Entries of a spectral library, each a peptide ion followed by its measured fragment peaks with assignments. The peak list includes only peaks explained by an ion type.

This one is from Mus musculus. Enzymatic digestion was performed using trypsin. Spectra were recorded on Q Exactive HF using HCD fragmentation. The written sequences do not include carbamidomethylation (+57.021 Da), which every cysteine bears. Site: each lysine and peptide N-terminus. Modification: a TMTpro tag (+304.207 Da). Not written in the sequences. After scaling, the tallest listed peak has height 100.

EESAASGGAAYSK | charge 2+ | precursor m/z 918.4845
(1273.672 11%) y11
(1135.551 21%) b10
(1117.545 9%) b10-H2O
(1115.600 15%) y9
(1064.517 56%) b9
(1044.566 24%) y8
(1036.524 13%) a9
(993.481 40%) b8
(965.484 9%) a8
(957.531 22%) y7
(900.509 22%) y6
(879.438 24%) b6
(851.443 12%) a6
(843.482 9%) y5
(792.406 65%) b5
(772.453 40%) y4
(764.410 10%) a5
(721.369 75%) b4
(703.359 26%) b4-H2O
(701.416 61%) y3
(693.373 19%) a4
(650.332 66%) b3
(632.322 14%) b3-H2O
(622.337 19%) a3
(563.300 63%) b2
(538.352 93%) y2
(535.305 17%) a2
(451.320 93%) y1
(434.257 100%) b1
(406.262 35%) a1
(305.214 78%) tag ion
(136.076 9%) imm(Y)
How sure: very high, 99%

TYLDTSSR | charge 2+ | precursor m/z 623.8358
(841.405 4%) y7
(797.438 16%) b4
(682.411 8%) b3
(678.342 2%) y6
(569.326 15%) b2
(565.258 3%) y5
(548.232 3%) y5-NH3
(541.331 3%) a2
(450.231 100%) y4
(433.204 5%) y4-NH3
(432.220 9%) y4-H2O
(406.262 12%) b1
(392.182 2%) internal YLD
(378.268 2%) a1
(349.183 6%) y3
(332.156 3%) y3-NH3
(305.215 8%) tag ion
(262.151 7%) y2
(245.125 12%) y2-NH3
(189.087 2%) internal TS
(175.119 34%) y1
(171.077 3%) internal TS-H2O
(158.093 16%) y1-NH3
(136.076 3%) imm(Y)
How sure: very high, 99%

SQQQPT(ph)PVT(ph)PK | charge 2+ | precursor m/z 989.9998
(1152.634 2%) b8-H3PO4
(956.513 21%) b6-H3PO4
(873.476 2%) b5
(827.531 22%) y5-H3PO4
(776.423 59%) b4
(759.393 2%) b4-NH3
(758.412 8%) b4-H2O
(748.428 13%) a4
(730.479 5%) y4-H3PO4
(648.364 28%) b3
(631.410 23%) y3-H3PO4
(630.353 3%) b3-H2O
(620.369 7%) a3
(548.373 100%) y2
(530.363 2%) y2-H2O
(520.305 15%) b2
(502.295 4%) b2-H2O
(492.310 4%) a2
(451.320 17%) y1
(392.246 15%) b1
(364.252 3%) a1
(305.215 16%) tag ion
How sure: very high, 99%

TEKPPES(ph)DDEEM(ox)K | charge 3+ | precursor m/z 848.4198
(1478.662 15%) y10-H3PO4
(967.608 60%) b3
(939.612 19%) a3
(907.472 27%) y5-CH4SO
(859.940 17%) b10-H3PO4^2
(792.443 39%) y4-CH4SO
(737.906 22%) b8-H3PO4^2
(663.400 29%) y3-CH4SO
(598.356 11%) y2
(535.305 53%) b2
(534.358 36%) y2-CH4SO
(532.835 13%) b4^2
(484.307 57%) b3^2
(451.320 62%) y1
(406.262 45%) b1
(305.214 100%) tag ion
How sure: very high, 99%